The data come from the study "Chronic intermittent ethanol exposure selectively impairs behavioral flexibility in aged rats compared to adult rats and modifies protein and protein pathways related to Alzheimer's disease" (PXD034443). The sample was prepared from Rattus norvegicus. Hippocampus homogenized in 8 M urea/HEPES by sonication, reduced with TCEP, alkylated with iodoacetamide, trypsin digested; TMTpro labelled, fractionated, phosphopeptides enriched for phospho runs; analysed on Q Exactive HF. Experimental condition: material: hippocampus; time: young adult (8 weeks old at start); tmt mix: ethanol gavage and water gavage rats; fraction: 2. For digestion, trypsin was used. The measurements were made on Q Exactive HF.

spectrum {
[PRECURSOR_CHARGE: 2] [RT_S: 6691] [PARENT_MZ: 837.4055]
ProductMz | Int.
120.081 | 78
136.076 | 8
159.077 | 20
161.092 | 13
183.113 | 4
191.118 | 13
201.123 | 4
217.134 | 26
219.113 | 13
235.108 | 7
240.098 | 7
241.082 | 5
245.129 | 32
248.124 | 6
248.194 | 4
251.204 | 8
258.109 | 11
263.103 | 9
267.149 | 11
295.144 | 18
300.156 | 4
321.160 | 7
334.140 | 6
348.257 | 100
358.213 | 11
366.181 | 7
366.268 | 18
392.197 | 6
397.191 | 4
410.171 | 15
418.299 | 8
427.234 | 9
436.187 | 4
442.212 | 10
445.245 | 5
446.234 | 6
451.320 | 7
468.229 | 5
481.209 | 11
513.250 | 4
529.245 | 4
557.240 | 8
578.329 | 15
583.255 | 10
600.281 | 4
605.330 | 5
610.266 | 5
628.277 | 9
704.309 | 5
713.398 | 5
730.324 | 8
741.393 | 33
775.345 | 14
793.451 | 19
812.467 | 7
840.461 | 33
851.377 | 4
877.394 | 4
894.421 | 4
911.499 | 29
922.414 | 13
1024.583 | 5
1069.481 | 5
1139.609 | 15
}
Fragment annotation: 161.09 is y2 | 248.12 is y3 | 605.33 is y6 | 219.11 is b2 | 366.18 is b3 | 481.21 is b4 | 628.28 is b5 | 775.35 is b6 | 922.41 is b7 | 1069.48 is b8 | 610.27 is b5-18 | 191.12 is a2 | 600.28 is a5 | 894.42 is a7 | 334.14 is internal AFD | 358.21 is internal PFL | 392.20 is internal FFP | 410.17 is internal FDF | 442.21 is internal FFF | 445.25 is internal PFLS | 557.24 is internal FDFF | 120.08 is imm. F
Rank 1: FAFDFFFFPFLSAA, confident, 99%
Mods: none; Molecular formula: C90H108N14O18; Monoisotopic mass: 1672.7966 Da; Error: -0.1 ppm; Explained intensity: 32%; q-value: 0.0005; Source protein: Wolframin ER transmembrane glycoprotein (Wfs1, E9PT53); Residues the ladder does not order: F1-A2, P9-L11